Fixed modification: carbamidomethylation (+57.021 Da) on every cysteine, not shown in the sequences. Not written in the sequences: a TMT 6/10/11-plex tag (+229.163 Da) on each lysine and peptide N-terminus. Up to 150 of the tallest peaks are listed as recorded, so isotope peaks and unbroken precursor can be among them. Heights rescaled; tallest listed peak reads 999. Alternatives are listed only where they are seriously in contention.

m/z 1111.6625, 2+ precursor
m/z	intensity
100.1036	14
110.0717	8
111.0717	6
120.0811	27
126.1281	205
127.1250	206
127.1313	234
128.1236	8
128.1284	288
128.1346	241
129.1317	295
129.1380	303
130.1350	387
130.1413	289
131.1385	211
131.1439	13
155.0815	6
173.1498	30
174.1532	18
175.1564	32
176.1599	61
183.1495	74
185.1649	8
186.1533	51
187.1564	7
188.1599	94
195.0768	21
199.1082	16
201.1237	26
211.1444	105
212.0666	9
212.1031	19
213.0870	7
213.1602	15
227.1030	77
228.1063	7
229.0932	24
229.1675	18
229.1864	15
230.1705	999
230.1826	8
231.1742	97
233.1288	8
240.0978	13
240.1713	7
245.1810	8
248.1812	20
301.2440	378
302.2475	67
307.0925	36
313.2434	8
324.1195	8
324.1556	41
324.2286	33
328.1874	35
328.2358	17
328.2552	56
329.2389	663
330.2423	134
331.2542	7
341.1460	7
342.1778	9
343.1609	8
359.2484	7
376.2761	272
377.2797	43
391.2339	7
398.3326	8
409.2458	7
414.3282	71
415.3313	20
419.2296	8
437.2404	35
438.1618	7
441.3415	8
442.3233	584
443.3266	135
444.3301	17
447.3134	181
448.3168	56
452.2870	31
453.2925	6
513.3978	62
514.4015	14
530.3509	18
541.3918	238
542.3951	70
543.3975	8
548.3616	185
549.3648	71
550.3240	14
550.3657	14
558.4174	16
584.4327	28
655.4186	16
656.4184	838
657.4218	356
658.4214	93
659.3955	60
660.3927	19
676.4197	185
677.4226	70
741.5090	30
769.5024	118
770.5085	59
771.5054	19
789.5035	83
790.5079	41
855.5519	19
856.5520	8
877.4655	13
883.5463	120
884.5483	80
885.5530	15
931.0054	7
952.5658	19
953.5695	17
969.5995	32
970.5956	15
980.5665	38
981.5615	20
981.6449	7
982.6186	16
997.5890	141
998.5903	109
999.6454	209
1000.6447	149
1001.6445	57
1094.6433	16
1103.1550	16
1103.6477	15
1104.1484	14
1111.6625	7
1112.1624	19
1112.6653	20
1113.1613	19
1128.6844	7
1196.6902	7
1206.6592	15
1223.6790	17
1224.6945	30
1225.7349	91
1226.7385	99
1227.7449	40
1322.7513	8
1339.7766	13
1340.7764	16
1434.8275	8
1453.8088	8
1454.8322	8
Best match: VLVDINNPEPLIQTAK
Match probability: 99%
Modifications: only the fixed ones; Formula: C95[13C]8H174N22[15N]2O29; Calculated mass: 2221.3088 Da; Explained intensity: 92%; Cleavages seen: 14 of 15; Source protein: T-complex protein 1 subunit epsilon (Cct5, P80316); Observed mass: 2221.310 Da; Order not fixed by the main ion series: P10-L11
Identified fragments: [(126.1281, "reporter"), (127.1250, "reporter"), (127.1313, "reporter"), (128.1236, "reporter"), (128.1284, "reporter"), (128.1346, "reporter"), (129.1317, "reporter"), (129.1380, "reporter"), (130.1350, "reporter"), (130.1413, "reporter"), (131.1385, "reporter"), (131.1439, "reporter"), (183.1495, "internal PL-CO"), (185.1649, "internal LV-CO"), (199.1082, "internal PE-CO"), (211.1444, "internal PL"), (212.1031, "internal NP"), (213.1602, "internal LV"), (227.1030, "internal PE"), (228.1063, "internal PE iso1"), (229.0932, "internal NN"), (230.1705, "intact tag"), (231.1742, "intact tag iso1"), (301.2440, "a1"), (302.2475, "a1 iso1"), (324.1556, "internal PEP"), (324.2286, "internal PLI"), (328.1874, "internal LVD"), (329.2389, "b1"), (330.2423, "b1 iso1"), (341.1460, "internal NPE"), (342.1778, "internal INN"), (343.1609, "internal DIN"), (359.2484, "y1-NH3"), (376.2761, "y1"), (377.2797, "y1 iso1"), (414.3282, "a2"), (415.3313, "a2 iso1"), (437.2404, "internal PEPL"), (442.3233, "b2"), (443.3266, "b2 iso1"), (444.3301, "b2 iso2"), (447.3134, "y2"), (448.3168, "y2 iso1"), (452.2870, "internal PLIQ"), (453.2925, "internal PLIQ iso1"), (513.3978, "a3"), (514.4015, "a3 iso1"), (530.3509, "y3-H2O"), (541.3918, "b3"), (542.3951, "b3 iso1"), (543.3975, "b3 iso2"), (548.3616, "y3"), (549.3648, "y3 iso1"), (550.3240, "internal PEPLI"), (550.3657, "y3 iso2"), (656.4184, "b4"), (657.4218, "b4 iso1"), (658.4214, "b4 iso2"), (659.3955, "y4-NH3"), (660.3927, "y4-NH3 iso1"), (676.4197, "y4"), (677.4226, "y4 iso1"), (741.5090, "a5"), (769.5024, "b5"), (770.5085, "b5 iso1"), (771.5054, "b5 iso2"), (789.5035, "y5"), (790.5079, "y5 iso1"), (855.5519, "a6"), (856.5520, "a6 iso1"), (883.5463, "b6"), (884.5483, "b6 iso1"), (885.5530, "b6 iso2"), (969.5995, "a7"), (970.5956, "a7 iso1"), (980.5665, "b7-NH3"), (981.5615, "b7-NH3 iso1"), (982.6186, "y7-NH3"), (997.5890, "b7"), (998.5903, "b7 iso1"), (999.6454, "y7"), (1000.6447, "y7 iso1"), (1001.6445, "y7 iso2"), (1094.6433, "b8"), (1103.1550, "precursor-NH3++"), (1103.6477, "precursor-NH3++ iso1"), (1104.1484, "precursor-NH3++ iso2"), (1111.6625, "precursor++"), (1128.6844, "y8"), (1206.6592, "b9-NH3"), (1223.6790, "b9"), (1225.7349, "y9"), (1226.7385, "y9 iso1"), (1227.7449, "y9 iso2"), (1322.7513, "y10-NH3"), (1339.7766, "y10"), (1340.7764, "y10 iso1")]

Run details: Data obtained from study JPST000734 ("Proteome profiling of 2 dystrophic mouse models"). Sampled organism(s): Mus musculus. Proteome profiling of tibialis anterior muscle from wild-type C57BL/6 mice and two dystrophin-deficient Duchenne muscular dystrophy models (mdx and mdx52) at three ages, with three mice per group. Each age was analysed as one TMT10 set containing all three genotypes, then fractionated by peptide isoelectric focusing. Experimental condition: strain: C57BL/6 background; material: tibialis anterior muscle; health: mixed: healthy and Duchenne muscular dystrophy models; time: 80 weeks of age; multiplexed genotypes: wild type, mdx, mdx52 (3 mice each); fraction: IEF fraction 40. Protein digestion was performed with trypsin. Instrument: Q Exactive, HCD.